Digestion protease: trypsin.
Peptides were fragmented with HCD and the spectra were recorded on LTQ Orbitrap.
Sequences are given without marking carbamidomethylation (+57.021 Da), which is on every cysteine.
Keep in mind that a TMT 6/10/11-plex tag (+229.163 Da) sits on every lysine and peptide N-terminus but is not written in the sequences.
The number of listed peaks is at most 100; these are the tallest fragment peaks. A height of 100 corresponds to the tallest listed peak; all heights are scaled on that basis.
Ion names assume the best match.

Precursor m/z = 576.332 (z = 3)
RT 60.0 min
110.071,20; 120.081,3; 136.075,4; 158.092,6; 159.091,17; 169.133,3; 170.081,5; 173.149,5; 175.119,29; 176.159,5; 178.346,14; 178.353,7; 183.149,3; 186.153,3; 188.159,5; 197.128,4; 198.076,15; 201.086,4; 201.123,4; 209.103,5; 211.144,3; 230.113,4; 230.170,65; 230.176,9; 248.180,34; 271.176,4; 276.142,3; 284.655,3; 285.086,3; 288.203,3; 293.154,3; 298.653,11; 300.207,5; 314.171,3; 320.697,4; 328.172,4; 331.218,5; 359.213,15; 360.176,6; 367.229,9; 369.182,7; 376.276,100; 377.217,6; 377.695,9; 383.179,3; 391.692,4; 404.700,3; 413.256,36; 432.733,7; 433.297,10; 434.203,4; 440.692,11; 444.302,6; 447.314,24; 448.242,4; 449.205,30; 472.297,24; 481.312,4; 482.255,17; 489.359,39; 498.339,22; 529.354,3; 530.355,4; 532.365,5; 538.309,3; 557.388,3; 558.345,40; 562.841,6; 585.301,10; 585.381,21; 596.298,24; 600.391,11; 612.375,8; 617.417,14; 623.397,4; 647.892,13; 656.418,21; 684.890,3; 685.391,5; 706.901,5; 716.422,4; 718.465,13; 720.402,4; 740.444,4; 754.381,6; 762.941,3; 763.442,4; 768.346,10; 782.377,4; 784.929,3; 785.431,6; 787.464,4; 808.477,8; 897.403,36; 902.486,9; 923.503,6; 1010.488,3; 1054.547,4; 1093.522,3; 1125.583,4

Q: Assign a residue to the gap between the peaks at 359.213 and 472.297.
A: Measured gap 113.084 versus residue mass 113.084: a match to leucine or isoleucine (L/I).

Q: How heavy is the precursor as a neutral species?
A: The expression (m/z − 1.00728) × 3 evaluates to 1725.974 Da.

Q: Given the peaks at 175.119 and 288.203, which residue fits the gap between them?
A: Gap 113.084: leucine or isoleucine (L/I), residue mass 113.084.

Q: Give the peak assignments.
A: {"158.092": "y1-NH3", "175.119": "y1", "230.170": "tag ion", "271.176": "y2-NH3", "288.203": "y2", "328.172": "int. GNR", "331.218": "a1", "359.213": "b1", "413.256": "y7²⁺", "444.302": "a2", "472.297": "b2", "481.312": "y4-NH3", "498.339": "y4", "557.388": "a3", "585.381": "b3", "656.418": "b4", "684.890": "y12²⁺", "685.391": "y12²⁺ M+1", "720.402": "b11²⁺", "787.464": "b5", "808.477": "y7-NH3", "902.486": "b6", "923.503": "y8-NH3", "1054.547": "y9-NH3", "1125.583": "y10-NH3"}

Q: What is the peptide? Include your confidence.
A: EILAMN[+0.9840]GNRPILR
Estimated confidence: 99%